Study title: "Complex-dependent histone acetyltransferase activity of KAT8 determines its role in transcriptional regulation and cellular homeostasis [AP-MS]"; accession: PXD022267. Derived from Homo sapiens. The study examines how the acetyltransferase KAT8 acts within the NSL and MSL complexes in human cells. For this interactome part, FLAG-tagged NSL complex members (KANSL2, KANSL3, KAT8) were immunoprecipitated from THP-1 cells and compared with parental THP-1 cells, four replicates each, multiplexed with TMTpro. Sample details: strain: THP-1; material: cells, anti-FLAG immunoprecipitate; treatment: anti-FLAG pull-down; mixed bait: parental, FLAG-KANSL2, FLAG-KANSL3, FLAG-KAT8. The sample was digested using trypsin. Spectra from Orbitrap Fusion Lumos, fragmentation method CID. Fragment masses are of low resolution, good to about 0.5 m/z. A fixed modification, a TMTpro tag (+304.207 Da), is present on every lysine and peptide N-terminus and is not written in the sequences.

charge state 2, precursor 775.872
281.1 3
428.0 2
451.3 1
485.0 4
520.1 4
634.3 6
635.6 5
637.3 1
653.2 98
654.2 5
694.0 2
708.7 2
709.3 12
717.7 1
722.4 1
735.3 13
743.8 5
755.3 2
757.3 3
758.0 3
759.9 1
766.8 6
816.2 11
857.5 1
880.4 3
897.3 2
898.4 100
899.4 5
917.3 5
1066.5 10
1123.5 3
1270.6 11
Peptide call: TDITYPAGFM(ox)D
Estimated probability: 0.99
Other candidates: none found
Theoretical neutral mass: 1549.7295 Da; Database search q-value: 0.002; Source protein: Small ribosomal subunit protein eS4, X isoform (RPS4X, P62701); Organism: Homo sapiens; Neutral mass: 1549.729 Da; Specificity: one end was not made by the enzyme
Fragment assignments:
y2	281.1
y3	428.0
y4	485.0
b3	634.3
y6	653.2
y6 isotope	654.2
b4	735.3
p-H2O 2+	766.8
y7	816.2
b5-H2O	880.4
b5	898.4
y8	917.3
b7	1066.5
b8	1123.5
b9	1270.6